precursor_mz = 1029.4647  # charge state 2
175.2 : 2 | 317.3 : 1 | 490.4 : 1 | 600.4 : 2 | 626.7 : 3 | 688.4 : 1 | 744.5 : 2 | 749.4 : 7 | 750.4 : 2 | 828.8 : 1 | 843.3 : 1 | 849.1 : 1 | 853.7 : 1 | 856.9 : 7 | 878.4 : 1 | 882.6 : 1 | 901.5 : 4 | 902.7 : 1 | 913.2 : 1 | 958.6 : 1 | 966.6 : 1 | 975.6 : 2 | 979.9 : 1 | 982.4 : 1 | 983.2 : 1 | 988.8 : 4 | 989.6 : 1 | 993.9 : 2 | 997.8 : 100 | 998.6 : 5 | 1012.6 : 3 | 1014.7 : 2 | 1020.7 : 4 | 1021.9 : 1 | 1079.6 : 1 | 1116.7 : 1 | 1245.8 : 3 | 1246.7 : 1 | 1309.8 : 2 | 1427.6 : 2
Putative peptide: GRFESGDEGTSTM(+15.99)SPSVAAR
Posterior probability: 0.90
Alternative assignments: n/a
PTMs: oxidation on M13; Formula: C82H132N26O34S; Precursor mass error: +1.4 ppm; Matched intensity: 7%; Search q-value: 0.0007; Protein match: Toxofilin (TGME49_214080, S8G4J8); Position in protein: 49-68; Stretches of unproven order: G1-D7, E8-R20
Fragment annotation: 749.4 = b7, 750.4 = b7 13C, 1020.7 = p-H2O^2

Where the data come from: The sample was obtained from Toxoplasma gondii. Enzyme: trypsin. The instrument was Orbitrap Eclipse. MS2 resolution: low (0.5 m/z tolerance).